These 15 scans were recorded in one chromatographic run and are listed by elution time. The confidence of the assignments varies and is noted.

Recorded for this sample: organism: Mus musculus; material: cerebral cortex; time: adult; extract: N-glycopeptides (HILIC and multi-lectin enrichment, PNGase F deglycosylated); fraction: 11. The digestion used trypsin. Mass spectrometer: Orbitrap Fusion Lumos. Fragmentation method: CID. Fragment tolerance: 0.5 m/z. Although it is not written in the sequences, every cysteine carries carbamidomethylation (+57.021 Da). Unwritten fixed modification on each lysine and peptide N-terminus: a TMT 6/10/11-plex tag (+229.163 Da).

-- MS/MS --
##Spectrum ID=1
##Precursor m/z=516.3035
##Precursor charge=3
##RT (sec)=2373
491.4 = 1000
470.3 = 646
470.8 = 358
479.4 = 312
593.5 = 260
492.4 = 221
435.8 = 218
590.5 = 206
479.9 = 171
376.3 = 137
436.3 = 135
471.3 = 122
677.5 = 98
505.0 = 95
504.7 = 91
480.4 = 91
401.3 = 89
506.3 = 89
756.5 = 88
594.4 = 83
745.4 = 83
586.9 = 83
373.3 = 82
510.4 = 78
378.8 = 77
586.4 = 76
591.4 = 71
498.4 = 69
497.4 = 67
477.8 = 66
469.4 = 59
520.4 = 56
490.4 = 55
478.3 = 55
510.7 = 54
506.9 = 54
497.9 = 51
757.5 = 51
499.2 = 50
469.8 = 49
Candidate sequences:
1) HIIYNSVDK [0.99]
Formula: C65[13C]8H117N15[15N]2O19
Monoisotopic mass: 1545.8921 Da
Intensity explained: 62%
Order taken from the database: H1-I3
Peak assignments: 376.3: y1, 378.8: b4^2+, 435.8: b5^2+, 470.3: b6-18^2+, 477.8: y6^2+, 479.4: b6^2+, 491.4: y2, 492.4: y2 13C, 586.4: b8^2+, 590.5: y3, 591.4: y3 13C, 593.5: b3, 594.4: b3 13C, 677.5: y4, 756.5: b4, 757.5: b4 13C

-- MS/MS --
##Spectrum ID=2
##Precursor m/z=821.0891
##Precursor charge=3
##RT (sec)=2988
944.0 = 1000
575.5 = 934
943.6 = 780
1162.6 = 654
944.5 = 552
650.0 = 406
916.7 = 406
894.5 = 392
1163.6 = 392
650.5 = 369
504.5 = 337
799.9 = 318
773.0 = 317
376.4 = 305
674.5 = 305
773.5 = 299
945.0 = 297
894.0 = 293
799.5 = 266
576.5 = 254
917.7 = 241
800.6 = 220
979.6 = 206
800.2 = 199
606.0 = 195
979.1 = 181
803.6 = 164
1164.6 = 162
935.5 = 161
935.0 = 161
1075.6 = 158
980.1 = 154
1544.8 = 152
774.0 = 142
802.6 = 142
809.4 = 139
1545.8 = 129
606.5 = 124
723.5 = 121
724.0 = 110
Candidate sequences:
1) GPDLSN(+0.98)CTSPWVNQVAQK as its M+1 isotope [0.90]
Formula: C101[13C]8H172N26[15N]2O34S
Monoisotopic mass: 2459.2521 Da
Intensity explained: 54%
Order taken from the database: G1-T8, P10-W11
Peak assignments: 376.4: y1, 504.5: y2, 575.5: y3, 576.5: y3 13C, 650.0: y9^2+, 674.5: y4, 723.5: b11^2+, 773.0: b12^2+, 802.6: y5, 894.0: b14^2+, 916.7: y6, 917.7: y6 13C, 943.6: b15^2+, 979.1: b16^2+, 1075.6: b8, 1162.6: b9, 1163.6: b9 13C, 1544.8: b12, 1545.8: b12 13C

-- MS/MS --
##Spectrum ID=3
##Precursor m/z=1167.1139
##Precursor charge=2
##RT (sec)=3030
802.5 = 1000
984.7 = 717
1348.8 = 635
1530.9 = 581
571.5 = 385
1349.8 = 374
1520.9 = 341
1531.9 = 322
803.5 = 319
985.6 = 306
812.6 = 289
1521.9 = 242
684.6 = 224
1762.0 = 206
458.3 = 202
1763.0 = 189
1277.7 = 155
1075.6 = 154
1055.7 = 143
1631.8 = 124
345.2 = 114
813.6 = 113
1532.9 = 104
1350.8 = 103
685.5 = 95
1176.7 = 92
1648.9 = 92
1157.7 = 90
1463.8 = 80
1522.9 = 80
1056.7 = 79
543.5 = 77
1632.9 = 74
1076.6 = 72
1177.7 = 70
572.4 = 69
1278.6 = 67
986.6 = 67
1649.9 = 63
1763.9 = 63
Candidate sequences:
1) DLILQGDATTGTDGNLELTR as its M+1 isotope [0.98]
Formula: C95[13C]4H167N26[15N]O37
Monoisotopic mass: 2331.2121 Da
Intensity explained: 95%
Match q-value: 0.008
Order taken from the database: G11-D13, G14-R20
Peak assignments: 345.2: b1, 458.3: b2, 543.5: a3, 571.5: b3, 572.4: b3 13C, 684.6: b4, 685.5: b4 13C, 802.5: y7, 803.5: y7 13C, 812.6: b5, 813.6: b5 13C, 984.7: b7, 985.6: b7 13C, 1055.7: b8, 1056.7: b8 13C, 1075.6: y10, 1076.6: y10 13C, 1157.7: precursor-18^2+, 1176.7: y11, 1177.7: y11 13C, 1277.7: y12, 1278.6: y12 13C, 1348.8: y13, 1349.8: y13 13C, 1463.8: y14, 1520.9: y15, 1521.9: y15 13C, 1530.9: b13, 1531.9: b13 13C, 1631.8: y16-17, 1632.9: y16-17 13C, 1648.9: y16, 1649.9: y16 13C, 1762.0: y17, 1763.0: y17 13C

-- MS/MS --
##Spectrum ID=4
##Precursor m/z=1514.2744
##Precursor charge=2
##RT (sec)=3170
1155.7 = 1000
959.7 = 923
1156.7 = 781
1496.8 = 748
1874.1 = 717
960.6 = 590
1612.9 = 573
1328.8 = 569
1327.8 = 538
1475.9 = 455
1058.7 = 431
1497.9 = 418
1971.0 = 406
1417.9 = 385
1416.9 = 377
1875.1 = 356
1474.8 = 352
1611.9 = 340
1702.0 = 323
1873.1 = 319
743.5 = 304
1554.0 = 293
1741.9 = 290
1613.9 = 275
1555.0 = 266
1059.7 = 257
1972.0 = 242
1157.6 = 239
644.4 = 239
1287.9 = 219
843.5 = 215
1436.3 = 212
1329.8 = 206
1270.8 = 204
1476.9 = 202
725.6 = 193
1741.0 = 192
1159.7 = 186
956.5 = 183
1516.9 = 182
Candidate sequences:
1) SILTVTN(+0.98)VTQEHFGN(+0.98)YTCVAANK [0.90]
Formula: C127[13C]8H213N31[15N]2O43S
Monoisotopic mass: 3026.5425 Da
Intensity explained: 55%
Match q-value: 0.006
Order taken from the database: S1-T4, T6-N7, G14-N15, Y16-K23
Peak assignments: 644.4: b4, 725.6: b5-18, 743.5: b5, 959.7: b7, 960.6: b7 13C, 1058.7: b8, 1059.7: b8 13C, 1155.7: y8, 1156.7: y8 13C, 1159.7: b9, 1270.8: y9 or b10-17, 1287.9: b10, 1327.8: y10, 1416.9: b11, 1417.9: b11 13C, 1474.8: y11, 1554.0: b12, 1555.0: b12 13C, 1611.9: y12, 1741.0: y13 or b14-17, 1873.1: b15

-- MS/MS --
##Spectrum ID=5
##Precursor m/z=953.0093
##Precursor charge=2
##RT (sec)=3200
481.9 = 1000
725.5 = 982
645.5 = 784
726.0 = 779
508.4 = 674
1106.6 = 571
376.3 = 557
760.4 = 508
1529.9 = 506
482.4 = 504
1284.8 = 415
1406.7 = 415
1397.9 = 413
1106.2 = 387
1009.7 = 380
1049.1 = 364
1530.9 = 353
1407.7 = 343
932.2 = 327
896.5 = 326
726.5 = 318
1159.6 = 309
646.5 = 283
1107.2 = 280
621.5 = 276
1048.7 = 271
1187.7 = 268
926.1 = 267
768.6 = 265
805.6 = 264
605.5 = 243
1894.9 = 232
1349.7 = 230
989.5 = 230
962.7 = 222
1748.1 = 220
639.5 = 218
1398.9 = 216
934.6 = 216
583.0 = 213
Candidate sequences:
1) YDIFQYQINN(+0.98)K [0.90]
2) YDIFQYQIN(+0.98)NK [0.05]
Formula: C83[13C]8H135N17[15N]2O25
Monoisotopic mass: 1904.0086 Da
Intensity explained: 31%
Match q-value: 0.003
Order taken from the database: Y1-D2, Y6-Q7, N9-N10
Peak assignments for the leading candidate: 376.3: y1, 508.4: b2, 605.5: y3, 621.5: b3, 768.6: b4, 896.5: b5, 1009.7: y6, 1187.7: b7, 1284.8: y8, 1397.9: y9, 1398.9: y9 13C, 1529.9: b10, 1530.9: b10 13C

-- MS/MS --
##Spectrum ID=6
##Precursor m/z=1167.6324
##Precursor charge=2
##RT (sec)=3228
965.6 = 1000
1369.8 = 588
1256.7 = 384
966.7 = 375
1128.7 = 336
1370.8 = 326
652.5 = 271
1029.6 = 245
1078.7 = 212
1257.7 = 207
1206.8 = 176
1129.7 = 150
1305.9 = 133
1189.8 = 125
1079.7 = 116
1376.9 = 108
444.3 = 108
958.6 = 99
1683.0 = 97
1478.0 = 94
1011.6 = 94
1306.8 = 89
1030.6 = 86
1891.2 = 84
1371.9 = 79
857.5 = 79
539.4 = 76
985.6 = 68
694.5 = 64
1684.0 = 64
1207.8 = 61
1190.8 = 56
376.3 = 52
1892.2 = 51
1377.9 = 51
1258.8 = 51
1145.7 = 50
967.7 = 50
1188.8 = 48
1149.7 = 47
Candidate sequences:
1) VN(+0.98)YSYTAVQIPTDIYK [0.95]
Formula: C103[13C]8H170N20[15N]2O32
Monoisotopic mass: 2333.2561 Da
Intensity explained: 95%
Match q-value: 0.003
Order taken from the database: V1-N2, Y3-S4, P11-D13
Peak assignments: 376.3: y1, 444.3: b2, 539.4: y2, 652.5: y3, 694.5: b4, 857.5: b5, 958.6: b6, 965.6: y6, 966.7: y6 13C, 1011.6: b7-18, 1029.6: b7, 1030.6: b7 13C, 1078.7: y7, 1079.7: y7 13C, 1128.7: b8, 1129.7: b8 13C, 1188.8: y8-18, 1189.8: y8-17, 1190.8: y8-17 13C, 1206.8: y8, 1207.8: y8 13C, 1256.7: b9, 1257.7: b9 13C, 1305.9: y9, 1306.8: y9 13C, 1369.8: b10, 1370.8: b10 13C, 1376.9: y10, 1377.9: y10 13C, 1478.0: y11, 1683.0: b13, 1684.0: b13 13C, 1891.2: y14, 1892.2: y14 13C

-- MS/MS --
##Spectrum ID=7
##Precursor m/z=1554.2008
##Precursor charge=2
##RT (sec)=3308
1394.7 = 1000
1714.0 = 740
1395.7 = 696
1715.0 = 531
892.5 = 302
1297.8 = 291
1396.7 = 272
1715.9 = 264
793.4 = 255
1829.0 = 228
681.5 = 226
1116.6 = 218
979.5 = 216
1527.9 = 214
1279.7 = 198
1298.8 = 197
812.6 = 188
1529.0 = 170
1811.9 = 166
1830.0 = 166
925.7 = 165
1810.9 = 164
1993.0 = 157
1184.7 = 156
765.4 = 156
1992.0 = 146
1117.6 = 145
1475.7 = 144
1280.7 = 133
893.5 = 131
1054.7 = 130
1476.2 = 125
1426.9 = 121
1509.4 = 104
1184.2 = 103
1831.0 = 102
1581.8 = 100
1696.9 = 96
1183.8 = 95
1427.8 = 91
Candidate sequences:
1) CCGWVSHYN(+0.98)WTENEELMGFTK [0.98]
Formula: C132[13C]8H201N31[15N]2O41S3
Monoisotopic mass: 3106.4029 Da
Intensity explained: 82%
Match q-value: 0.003
Order taken from the database: C1-W4, G18-K21
Peak assignments: 681.5: y4, 765.4: a4, 793.4: b4, 812.6: y5, 892.5: b5, 893.5: b5 13C, 925.7: y6, 979.5: b6, 1054.7: y7, 1116.6: b7, 1117.6: b7 13C, 1183.8: y8, 1279.7: b8, 1297.8: y9, 1298.8: y9 13C, 1394.7: b9, 1395.7: b9 13C, 1426.9: y10, 1427.8: y10 13C, 1527.9: y11, 1529.0: y11 13C, 1696.9: y12-17, 1714.0: y12, 1715.0: y12 13C, 1810.9: b12 or y13-18, 1829.0: y13, 1830.0: y13 13C, 1992.0: y14, 1993.0: y14 13C

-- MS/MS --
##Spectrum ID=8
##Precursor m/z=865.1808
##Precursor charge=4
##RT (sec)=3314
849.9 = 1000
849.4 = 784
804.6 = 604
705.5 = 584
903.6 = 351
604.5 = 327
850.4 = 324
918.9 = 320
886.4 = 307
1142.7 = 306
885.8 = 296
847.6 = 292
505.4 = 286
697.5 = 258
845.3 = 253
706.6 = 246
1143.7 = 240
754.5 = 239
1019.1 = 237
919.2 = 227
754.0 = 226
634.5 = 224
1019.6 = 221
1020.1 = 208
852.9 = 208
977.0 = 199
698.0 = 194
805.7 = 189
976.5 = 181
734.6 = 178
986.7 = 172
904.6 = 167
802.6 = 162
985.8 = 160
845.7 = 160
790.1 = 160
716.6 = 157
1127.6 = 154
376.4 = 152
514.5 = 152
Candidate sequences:
1) FQVPCPLAHN(+0.98)LANATGN(+0.98)FSHM(+15.99)VVAEEK [0.30]
2) FQVPCPLAHN(+0.98)LAN(+0.98)ATGNFSHM(+15.99)VVAEEK [0.25]
3) FQVPCPLAHNLAN(+0.98)ATGN(+0.98)FSHM(+15.99)VVAEEK [0.20]
Peak assignments for the leading candidate: 376.4: y1, 505.4: y2 or b2, 604.5: b3, 634.5: y3, 698.0: b10^2+, 705.5: y4, 706.6: y4 13C, 754.5: b11^2+, 790.1: b12^2+, 804.6: y5, 805.7: y5 13C, 903.6: y6, 904.6: y6 13C, 918.9: b23^3+, 1019.1: b17^2+, 1142.7: b8, 1143.7: b8 13C

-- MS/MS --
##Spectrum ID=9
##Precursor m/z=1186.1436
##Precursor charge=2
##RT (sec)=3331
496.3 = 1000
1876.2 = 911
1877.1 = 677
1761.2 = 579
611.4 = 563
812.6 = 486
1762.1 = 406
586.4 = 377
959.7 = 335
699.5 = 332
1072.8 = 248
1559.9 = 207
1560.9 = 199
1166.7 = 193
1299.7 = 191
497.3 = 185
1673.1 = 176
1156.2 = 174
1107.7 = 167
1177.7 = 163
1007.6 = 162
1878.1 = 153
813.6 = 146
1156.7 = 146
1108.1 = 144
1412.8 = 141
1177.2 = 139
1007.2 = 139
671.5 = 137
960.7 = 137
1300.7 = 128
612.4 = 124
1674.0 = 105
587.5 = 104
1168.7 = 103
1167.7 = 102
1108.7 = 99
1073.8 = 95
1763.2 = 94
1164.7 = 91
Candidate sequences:
1) ELNILFLN(+0.98)KTDN(+0.98)GTYR [0.45]
Peak assignments: 496.3: y4, 497.3: y4 13C, 586.4: b3, 587.5: b3 13C, 611.4: y5, 612.4: y5 13C, 671.5: a4, 699.5: b4, 812.6: b5, 813.6: b5 13C, 959.7: b6, 960.7: b6 13C, 1007.2: y15^2+, 1072.8: b7, 1073.8: b7 13C, 1166.7: y8-18, 1177.2: precursor-18^2+, 1299.7: y9, 1300.7: y9 13C, 1412.8: y10, 1559.9: y11, 1560.9: y11 13C, 1673.1: y12, 1674.0: y12 13C, 1761.2: b11, 1762.1: b11 13C, 1876.2: b12, 1877.1: b12 13C

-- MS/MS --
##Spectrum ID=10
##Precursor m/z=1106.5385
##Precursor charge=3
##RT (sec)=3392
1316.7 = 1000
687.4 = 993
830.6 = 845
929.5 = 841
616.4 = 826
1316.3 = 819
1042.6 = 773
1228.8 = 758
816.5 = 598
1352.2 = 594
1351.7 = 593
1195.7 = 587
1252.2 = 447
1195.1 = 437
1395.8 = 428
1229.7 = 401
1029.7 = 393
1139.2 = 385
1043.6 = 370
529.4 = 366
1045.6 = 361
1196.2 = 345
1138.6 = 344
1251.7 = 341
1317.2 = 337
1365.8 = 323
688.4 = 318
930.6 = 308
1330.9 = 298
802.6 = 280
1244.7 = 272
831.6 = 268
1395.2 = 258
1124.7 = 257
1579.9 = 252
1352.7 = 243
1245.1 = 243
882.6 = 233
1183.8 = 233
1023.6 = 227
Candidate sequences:
1) IVSPGFPGNYSN(+0.98)N(+0.98)LTCHWLLEAPESQR [0.40]
2) IVSPGFPGN(+0.98)YSN(+0.98)NLTCHWLLEAPESQR [0.25]
3) IVSPGFPGN(+0.98)YSNN(+0.98)LTCHWLLEAPESQR [0.20]
Peak assignments for the leading candidate: 529.4: b3, 616.4: y5, 687.4: y6, 688.4: y6 13C, 802.6: a6, 816.5: y7, 830.6: b6, 831.6: b6 13C, 929.5: y8, 930.6: y8 13C, 1042.6: y9, 1043.6: y9 13C, 1045.6: b17^2+, 1138.6: b18^2+, 1195.1: b19^2+, 1228.8: y10, 1229.7: y10 13C, 1244.7: y21^2+, 1251.7: b20^2+, 1316.3: b21^2+, 1351.7: b22^2+, 1365.8: y11, 1395.2: y24^2+

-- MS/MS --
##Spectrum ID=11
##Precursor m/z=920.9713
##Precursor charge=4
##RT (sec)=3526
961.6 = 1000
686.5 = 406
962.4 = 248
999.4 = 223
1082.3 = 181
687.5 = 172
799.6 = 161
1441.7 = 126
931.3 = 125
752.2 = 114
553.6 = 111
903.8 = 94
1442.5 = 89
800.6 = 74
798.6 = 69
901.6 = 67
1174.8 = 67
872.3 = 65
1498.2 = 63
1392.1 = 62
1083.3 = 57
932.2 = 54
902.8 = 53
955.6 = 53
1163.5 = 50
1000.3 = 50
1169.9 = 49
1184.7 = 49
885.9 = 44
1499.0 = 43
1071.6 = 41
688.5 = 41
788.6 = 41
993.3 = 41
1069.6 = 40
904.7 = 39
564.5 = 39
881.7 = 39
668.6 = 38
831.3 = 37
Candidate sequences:
1) RLSAVVSYPN(+0.98)ADSATVSYDVDLDNVLPEWVR [0.80]
2) RLSAVVSYPNADSATVSYDVDLDN(+0.98)VLPEWVR [0.05]
Peak assignments for the leading candidate: 553.6: b8^2+, 564.5: y9^2+, 686.5: y5, 687.5: y5 13C, 752.2: b12^2+, 799.6: y6, 800.6: y6 13C, 931.3: b16^2+, 1184.7: b9-18, 1441.7: b25^2+, 1498.2: b26^2+

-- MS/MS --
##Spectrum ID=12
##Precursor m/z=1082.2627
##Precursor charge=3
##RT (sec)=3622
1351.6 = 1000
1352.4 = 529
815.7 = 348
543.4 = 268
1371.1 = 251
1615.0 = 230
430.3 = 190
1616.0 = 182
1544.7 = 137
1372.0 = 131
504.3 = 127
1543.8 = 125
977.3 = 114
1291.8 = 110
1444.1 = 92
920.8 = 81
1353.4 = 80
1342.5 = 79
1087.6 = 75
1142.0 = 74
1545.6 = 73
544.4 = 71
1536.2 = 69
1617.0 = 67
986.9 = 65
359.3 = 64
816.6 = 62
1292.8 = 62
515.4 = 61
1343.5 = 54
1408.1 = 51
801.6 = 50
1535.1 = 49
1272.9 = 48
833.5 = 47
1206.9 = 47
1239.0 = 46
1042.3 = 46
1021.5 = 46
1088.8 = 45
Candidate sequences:
1) EAIPQFSAAQKPLLSLEETLN(+0.98)VTER as its M+1 isotope [0.40]
2) EAIPQFSAAQ(+0.98)KPLLSLEETLN(+0.98)VTER [0.25]
3) EAIPQ(+0.98)FSAAQKPLLSLEETLN(+0.98)VTER [0.15]
Peak assignments for the leading candidate: 359.3: b1, 430.3: b2, 504.3: y4, 515.4: a3, 543.4: b3, 544.4: b3 13C, 815.7: b11^2+, 833.5: y7, 920.8: b13^2+, 977.3: b14^2+, 986.9: y15^2+, 1142.0: b17^2+, 1239.0: y20^2+, 1272.9: b10, 1291.8: y11, 1292.8: y11 13C, 1342.5: y22-18^2+, 1351.6: y22^2+, 1371.1: b21^2+, 1408.1: y23^2+, 1615.0: y14, 1616.0: y14 13C

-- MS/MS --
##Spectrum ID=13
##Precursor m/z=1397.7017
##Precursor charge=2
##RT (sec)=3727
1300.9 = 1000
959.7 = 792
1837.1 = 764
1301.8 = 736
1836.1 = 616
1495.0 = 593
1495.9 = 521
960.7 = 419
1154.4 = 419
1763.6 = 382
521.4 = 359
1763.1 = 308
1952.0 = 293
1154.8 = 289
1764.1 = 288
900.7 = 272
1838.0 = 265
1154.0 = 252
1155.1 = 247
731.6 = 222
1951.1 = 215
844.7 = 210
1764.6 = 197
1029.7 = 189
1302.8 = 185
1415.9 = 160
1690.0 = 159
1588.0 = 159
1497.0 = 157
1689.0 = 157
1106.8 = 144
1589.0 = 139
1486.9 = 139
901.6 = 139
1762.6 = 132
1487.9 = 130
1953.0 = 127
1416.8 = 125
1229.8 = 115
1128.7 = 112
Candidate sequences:
1) QYPIIN(+0.98)FTTADATVESYTNFIR [0.99]
Formula: C125[13C]4H193N28[15N]O40
Monoisotopic mass: 2793.4064 Da
Intensity explained: 73%
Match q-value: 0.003
Order taken from the database: Q1-Y2, P3-I4, S16-R22
Peak assignments: 521.4: b2, 731.6: b4, 844.7: b5, 900.7: y7, 901.6: y7 13C, 959.7: b6, 960.7: b6 13C, 1029.7: y8, 1106.8: b7, 1128.7: y9, 1229.8: y10, 1300.9: y11, 1301.8: y11 13C, 1415.9: y12, 1416.8: y12 13C, 1486.9: y13, 1487.9: y13 13C, 1495.0: b11, 1495.9: b11 13C, 1588.0: y14, 1589.0: y14 13C, 1689.0: y15, 1690.0: y15 13C, 1836.1: y16, 1837.1: y16 13C, 1951.1: y17, 1952.0: y17 13C

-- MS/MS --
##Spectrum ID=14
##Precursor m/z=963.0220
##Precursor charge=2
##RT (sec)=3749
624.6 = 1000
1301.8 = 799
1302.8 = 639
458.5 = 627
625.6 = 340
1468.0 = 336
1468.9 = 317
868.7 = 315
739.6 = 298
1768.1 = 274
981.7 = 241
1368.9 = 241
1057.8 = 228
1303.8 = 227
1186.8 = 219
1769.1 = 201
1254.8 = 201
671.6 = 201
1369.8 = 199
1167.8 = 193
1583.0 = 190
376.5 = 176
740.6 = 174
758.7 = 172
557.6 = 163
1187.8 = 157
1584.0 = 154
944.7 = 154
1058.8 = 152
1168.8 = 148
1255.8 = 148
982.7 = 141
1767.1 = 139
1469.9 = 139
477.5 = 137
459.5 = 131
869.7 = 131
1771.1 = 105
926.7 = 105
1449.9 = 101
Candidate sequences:
1) IDVNSWIEN(+0.98)FTK [0.99]
Formula: C83[13C]8H139N17[15N]2O26
Monoisotopic mass: 1924.0348 Da
Intensity explained: 85%
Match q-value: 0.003
Order taken from the database: none
Peak assignments: 376.5: y1, 458.5: b2, 477.5: y2, 557.6: b3, 624.6: y3, 625.6: y3 13C, 671.6: b4, 739.6: y4, 758.7: b5, 868.7: y5, 869.7: y5 13C, 926.7: b6-18, 944.7: b6, 981.7: y6, 982.7: y6 13C, 1057.8: b7, 1058.8: b7 13C, 1167.8: y7, 1186.8: b8, 1187.8: b8 13C, 1254.8: y8, 1255.8: y8 13C, 1301.8: b9, 1302.8: b9 13C, 1368.9: y9, 1369.8: y9 13C, 1449.9: y10-18, 1468.0: y10, 1468.9: y10 13C, 1583.0: y11, 1584.0: y11 13C

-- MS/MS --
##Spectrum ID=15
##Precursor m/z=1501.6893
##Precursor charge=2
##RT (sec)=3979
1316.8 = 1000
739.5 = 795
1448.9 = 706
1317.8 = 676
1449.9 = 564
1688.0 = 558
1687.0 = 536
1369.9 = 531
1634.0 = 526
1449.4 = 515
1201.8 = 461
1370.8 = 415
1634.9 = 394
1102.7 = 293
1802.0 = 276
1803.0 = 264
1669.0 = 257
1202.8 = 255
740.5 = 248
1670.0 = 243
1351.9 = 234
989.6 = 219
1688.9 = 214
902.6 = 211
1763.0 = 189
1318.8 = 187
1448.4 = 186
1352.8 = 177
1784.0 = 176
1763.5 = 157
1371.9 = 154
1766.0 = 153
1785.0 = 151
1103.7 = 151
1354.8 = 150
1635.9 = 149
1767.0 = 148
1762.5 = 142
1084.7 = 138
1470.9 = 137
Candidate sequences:
1) CFSN(+0.98)YSLVN(+0.98)TTNM(+15.99)TSAVVEFWER [0.65]
2) CFSN(+0.98)YSLVNTTN(+0.98)M(+15.99)TSAVVEFWER [0.20]
Peak assignments for the leading candidate: 739.5: b4, 740.5: b4 13C, 902.6: b5, 989.6: b6, 1084.7: b7-18, 1102.7: b7, 1103.7: b7 13C, 1201.8: b8, 1202.8: b8 13C, 1316.8: b9, 1317.8: b9 13C, 1370.8: y11, 1371.9: y11 13C, 1669.0: y14-18, 1687.0: y14, 1688.0: y14 13C, 1763.0: b13-17, 1784.0: y15-18, 1802.0: y15, 1803.0: y15 13C